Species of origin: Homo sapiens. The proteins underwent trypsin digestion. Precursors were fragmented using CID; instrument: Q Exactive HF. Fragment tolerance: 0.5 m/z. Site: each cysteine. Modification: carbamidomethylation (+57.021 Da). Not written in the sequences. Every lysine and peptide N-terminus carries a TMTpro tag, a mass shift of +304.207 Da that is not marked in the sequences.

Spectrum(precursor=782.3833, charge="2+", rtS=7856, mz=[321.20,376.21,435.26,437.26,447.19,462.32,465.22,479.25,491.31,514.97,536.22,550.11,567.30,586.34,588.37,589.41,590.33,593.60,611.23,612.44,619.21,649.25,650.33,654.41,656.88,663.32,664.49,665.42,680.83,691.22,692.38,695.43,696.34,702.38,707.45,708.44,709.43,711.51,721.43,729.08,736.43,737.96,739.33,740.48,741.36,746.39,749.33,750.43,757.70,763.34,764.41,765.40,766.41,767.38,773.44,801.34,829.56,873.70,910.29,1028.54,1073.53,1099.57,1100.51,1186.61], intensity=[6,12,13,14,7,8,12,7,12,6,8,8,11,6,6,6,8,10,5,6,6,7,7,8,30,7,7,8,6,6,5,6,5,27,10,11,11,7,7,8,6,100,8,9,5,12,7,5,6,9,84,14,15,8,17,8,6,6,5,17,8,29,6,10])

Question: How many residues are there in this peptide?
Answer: Peptide length = 12 residues.

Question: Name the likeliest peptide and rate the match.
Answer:
* WYFGGLASCGAA - 0.99

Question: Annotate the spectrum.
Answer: y5-H2O+ at 447.19, y5+ at 465.22, b1+ at 491.31, y6+ at 536.22, y7+ at 649.25, b2+ at 654.41, y9+ at 763.34, b3+ at 801.34, b6+ at 1028.54, y11+ at 1073.53, b7+ at 1099.57, b7+ isotope at 1100.51, b8+ at 1186.61

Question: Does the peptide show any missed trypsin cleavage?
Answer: Zero missed sites.

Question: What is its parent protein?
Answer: Mitochondrial dicarboxylate carrier (SLC25A10, Q9UBX3), residues 10 to 21.